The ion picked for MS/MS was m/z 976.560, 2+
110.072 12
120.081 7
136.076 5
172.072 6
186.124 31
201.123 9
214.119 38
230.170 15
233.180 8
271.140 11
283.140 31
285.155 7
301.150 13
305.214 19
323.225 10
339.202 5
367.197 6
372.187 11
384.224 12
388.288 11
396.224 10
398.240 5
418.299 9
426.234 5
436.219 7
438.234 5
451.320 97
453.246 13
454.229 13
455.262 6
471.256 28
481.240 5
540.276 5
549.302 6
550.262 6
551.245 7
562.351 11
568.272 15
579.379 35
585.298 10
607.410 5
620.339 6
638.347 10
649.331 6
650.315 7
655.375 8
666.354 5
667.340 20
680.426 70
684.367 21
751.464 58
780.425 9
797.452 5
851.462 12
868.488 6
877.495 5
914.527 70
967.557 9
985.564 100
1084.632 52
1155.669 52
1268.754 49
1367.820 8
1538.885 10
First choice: NVSLGNVLAVAYATQK(+304.21) (99%)
PTMs: a TMTpro tag on K16 | Explained intensity: 84% | Cleavages seen: 14 of 15 | Precursor neutral mass: 1951.105 Da
Explained peaks:
985.564	y6+
451.320	y1+
680.426	y3+
914.527	y5+
751.464	y4+
1155.669	y8+
1084.632	y7+
1268.754	y9+
214.119	b2+
579.379	y2+
283.140	b3-H2O+
186.124	a2+
471.256	b5+
684.367	b7+
667.340	b7-NH3+
305.214	cleaved tag
568.272	b6-NH3+
453.246	b5-H2O+
301.150	b3+
454.229	b5-NH3+
851.462	b9-NH3+
384.224	int(LGNV)
562.351	y2-NH3+
271.140	int(GNV)
372.187	int(SLGN)
396.224	b4-H2O+
585.298	b6+
1538.885	y12+
780.425	b8-NH3+
201.123	int(SL)
967.557	b10+
1367.820	y10+
285.155	int(LGN)
868.488	b9+
172.072	int(GN)
666.354	b7-H2O+
398.240	int(NVLA)
136.076	immonium Y
797.452	b8+

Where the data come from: The origin of the sample is Python bivittatus. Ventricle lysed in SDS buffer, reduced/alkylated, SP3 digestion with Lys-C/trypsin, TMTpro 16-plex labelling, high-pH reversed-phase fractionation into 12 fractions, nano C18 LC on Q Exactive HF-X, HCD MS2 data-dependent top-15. Conditions of this sample: material: heart ventricle tissue; mixed: pooled feeding timepoints (TMT multiplex). Digestion enzyme: trypsin. Run on Q Exactive HF-X. Where isotope peaks gave a fragment's charge, it was converted to its singly charged m/z.